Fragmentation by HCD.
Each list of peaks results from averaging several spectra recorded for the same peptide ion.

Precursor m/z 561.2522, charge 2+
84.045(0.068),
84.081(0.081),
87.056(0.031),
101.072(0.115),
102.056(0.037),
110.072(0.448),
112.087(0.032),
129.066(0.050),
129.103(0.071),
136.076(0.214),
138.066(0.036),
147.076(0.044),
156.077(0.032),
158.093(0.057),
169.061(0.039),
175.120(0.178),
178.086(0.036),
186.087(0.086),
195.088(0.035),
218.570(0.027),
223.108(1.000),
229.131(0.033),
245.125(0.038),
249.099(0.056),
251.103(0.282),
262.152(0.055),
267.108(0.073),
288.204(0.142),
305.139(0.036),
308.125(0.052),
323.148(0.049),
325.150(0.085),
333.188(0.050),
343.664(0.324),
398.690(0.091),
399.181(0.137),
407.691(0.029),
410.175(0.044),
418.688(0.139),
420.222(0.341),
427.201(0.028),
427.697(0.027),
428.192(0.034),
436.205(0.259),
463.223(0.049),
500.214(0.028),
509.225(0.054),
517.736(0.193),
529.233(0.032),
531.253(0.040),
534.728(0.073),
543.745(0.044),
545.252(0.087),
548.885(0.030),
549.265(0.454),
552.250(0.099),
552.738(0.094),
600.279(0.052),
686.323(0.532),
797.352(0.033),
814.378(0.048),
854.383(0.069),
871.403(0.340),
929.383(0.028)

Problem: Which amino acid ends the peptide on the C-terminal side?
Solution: Arginine, R.

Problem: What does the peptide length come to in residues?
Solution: 10 residues long.

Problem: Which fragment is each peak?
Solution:
175.120  y1
262.152  y2
333.188  y3
420.222  y4
549.265  y5
686.323  y6
343.664  y6++
814.378  y7
407.691  y7++
871.403  y8
436.205  y8++
517.736  y9++
251.103  b2
308.125  b3
158.093  y1-NH3
245.125  y2-NH3
531.253  y5-H2O
797.352  y7-NH3
398.690  y7-H2O++
399.181  y7-NH3++
854.383  y8-NH3
427.201  y8-H2O++
427.697  y8-NH3++
509.225  y9-NH3++
929.383  b9-H2O
223.108  a2
552.250  prec-H2O++
552.738  prec-NH3++
186.087  internal-GQ
249.099  internal-HE-H2O
267.108  internal-HE
323.148  internal-GQH
84.045  imm(E-H2O)
101.072  imm(Q)
102.056  imm(E)
110.072  imm(H)
112.087  imm(R-NH3)
136.076  imm(Y)

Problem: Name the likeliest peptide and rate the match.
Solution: SYGQHESASR (99%)

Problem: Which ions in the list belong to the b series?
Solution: b2 and b3.

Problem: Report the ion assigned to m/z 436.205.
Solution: m/z 436.205 is assigned as y8++, that is, the last 8 residues (GQHESASR), charge 2+.

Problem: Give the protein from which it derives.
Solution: Hornerin (HRNR, Q86YZ3), residues 399 to 408.

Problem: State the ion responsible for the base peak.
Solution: At m/z 223.108 the ion is a2, which denotes the first 2 residues (SY), charge 1+, minus CO.